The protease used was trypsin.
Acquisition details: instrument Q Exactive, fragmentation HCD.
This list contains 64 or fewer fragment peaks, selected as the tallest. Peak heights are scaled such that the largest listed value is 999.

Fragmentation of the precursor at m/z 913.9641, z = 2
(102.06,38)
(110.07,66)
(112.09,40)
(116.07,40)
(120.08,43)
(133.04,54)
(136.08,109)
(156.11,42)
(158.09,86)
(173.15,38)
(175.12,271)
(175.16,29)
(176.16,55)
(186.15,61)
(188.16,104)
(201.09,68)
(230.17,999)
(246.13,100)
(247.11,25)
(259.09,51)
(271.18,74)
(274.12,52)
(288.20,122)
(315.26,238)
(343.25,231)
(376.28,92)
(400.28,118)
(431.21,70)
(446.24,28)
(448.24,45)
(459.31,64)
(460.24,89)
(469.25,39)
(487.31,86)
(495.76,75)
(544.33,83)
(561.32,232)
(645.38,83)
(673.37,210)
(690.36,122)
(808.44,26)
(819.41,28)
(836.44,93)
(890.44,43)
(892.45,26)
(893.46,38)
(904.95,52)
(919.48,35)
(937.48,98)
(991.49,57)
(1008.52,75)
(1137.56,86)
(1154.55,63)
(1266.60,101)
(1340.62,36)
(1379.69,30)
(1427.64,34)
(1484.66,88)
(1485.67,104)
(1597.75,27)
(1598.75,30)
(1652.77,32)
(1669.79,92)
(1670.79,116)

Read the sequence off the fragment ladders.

The precursor sits at m/z 913.9641 with charge 2+, so the neutral mass is 1825.914 Da.

y ladder (C-terminus first), start = water + proton (19.018):
y1 175.12: +156.10 = R
y2 288.20: +113.08 = L/I
y3 448.24: +160.04 = C(+57.02)
y4 561.32: +113.08 = L/I
y5 690.36: +129.04 = E
y6 819.41: +129.05 = E
y7 890.44: +71.03 = A
y8 991.49: +101.05 = T
y9 1154.55: +163.06 = Y
y 1340.62: +186.07 = a gap consistent with W, or A + D, or E + G
y 1427.64: +87.02 = S
y 1484.66: +57.02 = G
Between the last y ion and the whole peptide (MH+): 342.26 = L/I with the terminal +229.16

Take a proton (1.007) as the start and read the b series from the N-terminus:
b1 343.25: +342.24 = L/I with the terminal +229.16
b2 400.28: +57.03 = G
b3 487.31: +87.03 = S
b4 544.33: +57.02 = G
b5 673.37: +129.04 = E
b6 836.44: +163.07 = Y
b7 937.48: +101.04 = T
b8 1008.52: +71.04 = A
b9 1137.56: +129.04 = E
b10 1266.60: +129.04 = E
b11 1379.69: +113.09 = L/I
End of the b ladder to MH+ - H2O: 429.22 = residues left unassigned

With a calculated mass of 1825.908 Da, (+229.16)-LGSGEYTAEELC(+57.02)IR is the matched peptide. Note that the steps do not separate L from I.

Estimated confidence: near certain, 99%
Fragment annotation:
E immonium 102.06
R-NH3 immonium 112.09
C(cam) immonium 133.04
Y immonium 136.08
y1-NH3 158.09
y1 175.12
internal-AE 201.09
whole tag 230.17
internal-LC(+57.02)-CO 246.13
internal-EE 259.09
y2-NH3 271.18
internal-LC(+57.02) 274.12
y2 288.20
a1 315.26
b1 343.25
b2 400.28
y3-NH3 431.21
y3 448.24
a3 459.31
b3 487.31
b4 544.33
y4 561.32
a5 645.38
b5 673.37
y5 690.36
a6 808.44
y6 819.41
b6 836.44
y7 890.44
precursor-H2O^2 904.95
b7-H2O 919.48
b7 937.48
y8 991.49
b8 1008.52
b9 1137.56
y9 1154.55
b10 1266.60
y11 1340.62
b11 1379.69
y12 1427.64
y13 1484.66
y13 isotope 1485.67